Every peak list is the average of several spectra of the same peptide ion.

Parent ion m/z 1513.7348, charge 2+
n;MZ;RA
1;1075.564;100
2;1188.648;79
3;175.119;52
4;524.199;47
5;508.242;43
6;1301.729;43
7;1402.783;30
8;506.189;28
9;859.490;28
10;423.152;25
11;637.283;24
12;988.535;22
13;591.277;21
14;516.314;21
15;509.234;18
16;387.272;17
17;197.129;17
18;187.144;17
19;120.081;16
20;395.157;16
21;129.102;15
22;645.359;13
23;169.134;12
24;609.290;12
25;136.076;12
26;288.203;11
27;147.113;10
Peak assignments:
  175.119 y1
  288.203 y2
  387.272 y3
  516.314 y4
  645.359 y5
  859.490 y7
  988.535 y8
  1075.564 y9
  1188.648 y10
  1301.729 y11
  1402.783 y12
  120.081 imm. F
Proposed peptide: M[Oxidation]SNQFGDTRIDDDLTLLSETLEEVLR (0.90)
PTMs: oxidation on M1; Matched intensity: 58%; Backbone bonds with an ion: 11 of 25; From protein: Protein ElaB (elaB, P0AEH5); Position in protein: 1-26

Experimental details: The biological source of the sample is Escherichia coli. Peptides were fragmented with HCD.